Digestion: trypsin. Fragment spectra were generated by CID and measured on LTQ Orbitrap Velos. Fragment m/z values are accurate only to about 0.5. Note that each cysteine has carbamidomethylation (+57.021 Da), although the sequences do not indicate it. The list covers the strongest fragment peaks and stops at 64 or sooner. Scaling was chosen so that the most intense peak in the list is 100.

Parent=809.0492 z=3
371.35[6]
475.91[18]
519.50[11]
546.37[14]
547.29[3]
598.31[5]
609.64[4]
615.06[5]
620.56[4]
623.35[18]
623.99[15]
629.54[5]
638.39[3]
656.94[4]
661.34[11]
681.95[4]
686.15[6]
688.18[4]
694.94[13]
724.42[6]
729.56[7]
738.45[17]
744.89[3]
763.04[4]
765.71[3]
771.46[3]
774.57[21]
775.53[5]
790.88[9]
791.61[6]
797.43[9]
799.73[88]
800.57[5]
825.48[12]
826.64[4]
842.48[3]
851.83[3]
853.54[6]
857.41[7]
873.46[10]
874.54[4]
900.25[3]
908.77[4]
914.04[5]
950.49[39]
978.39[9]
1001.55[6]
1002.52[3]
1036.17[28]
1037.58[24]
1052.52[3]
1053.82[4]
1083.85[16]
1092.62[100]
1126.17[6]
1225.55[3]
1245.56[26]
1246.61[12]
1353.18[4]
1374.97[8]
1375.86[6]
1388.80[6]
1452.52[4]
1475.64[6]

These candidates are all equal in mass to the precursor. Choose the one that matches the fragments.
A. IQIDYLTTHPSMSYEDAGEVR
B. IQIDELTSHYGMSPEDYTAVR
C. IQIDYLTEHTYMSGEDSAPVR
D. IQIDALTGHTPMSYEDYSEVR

B, sequence IQIDELTSHYGMSPEDYTAVR. Matched b and y ions per candidate: 6 for A, 23 for B, 7 for C and 7 for D.

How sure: 99%
Annotated peaks:
  475.91 y8^2
  519.50 b9^2 or y9^2
  629.54 b11^2
  694.94 y12^2 or b12^2
  724.42 y6
  738.45 b13^2
  853.54 y7
  857.41 y15^2
  914.04 y16^2
  950.49 y8
  978.39 y17^2
  1036.17 y18^2
  1037.58 y9 or b9
  1083.85 y19-H2O^2 or y19-NH3^2
  1092.62 y19^2
  1126.17 b20^2
  1225.55 y11
  1475.64 b13